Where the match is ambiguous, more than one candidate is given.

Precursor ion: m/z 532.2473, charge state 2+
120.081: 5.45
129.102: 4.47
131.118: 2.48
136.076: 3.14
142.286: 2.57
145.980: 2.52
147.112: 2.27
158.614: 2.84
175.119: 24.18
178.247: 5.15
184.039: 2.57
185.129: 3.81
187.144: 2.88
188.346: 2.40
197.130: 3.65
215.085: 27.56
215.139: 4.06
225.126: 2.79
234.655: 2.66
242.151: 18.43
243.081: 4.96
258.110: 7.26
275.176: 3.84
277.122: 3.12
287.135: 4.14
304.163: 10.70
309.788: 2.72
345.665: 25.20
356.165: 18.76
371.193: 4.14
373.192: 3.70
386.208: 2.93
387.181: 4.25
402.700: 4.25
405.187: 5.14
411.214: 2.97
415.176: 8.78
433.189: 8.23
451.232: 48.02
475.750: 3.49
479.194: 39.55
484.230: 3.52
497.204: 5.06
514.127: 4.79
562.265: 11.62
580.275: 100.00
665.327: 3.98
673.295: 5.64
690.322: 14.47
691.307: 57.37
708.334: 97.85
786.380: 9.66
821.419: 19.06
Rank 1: C(pyrocam)VLQEFER (leaning, 75%)
Labelled peaks:
m/z 120.081: immonium F
m/z 175.119: y1
m/z 215.085: a2
m/z 242.151: int(LQ)
m/z 243.081: b2
m/z 258.110: int(QE)
m/z 287.135: y2-NH3
m/z 304.163: y2
m/z 345.665: y5-H2O^2+
m/z 356.165: b3
m/z 371.193: int(LQE)
m/z 402.700: y6-NH3^2+
m/z 411.214: y6^2+
m/z 451.232: y3
m/z 484.230: b4
m/z 562.265: y4-H2O
m/z 580.275: y4
m/z 690.322: y5-H2O
m/z 691.307: y5-NH3
m/z 708.334: y5
m/z 821.419: y6

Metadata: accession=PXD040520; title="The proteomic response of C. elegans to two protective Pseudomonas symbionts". The specimen is from Caenorhabditis elegans. Recorded for this sample: material: whole body; genotype: wild type; treatment: Escherichia coli OP50 (control); time: 12 h post L4 (young adult); medium: peptone-free medium plates. The enzyme used for digestion was trypsin. Recorded with HCD fragmentation (instrument: Orbitrap Fusion Lumos).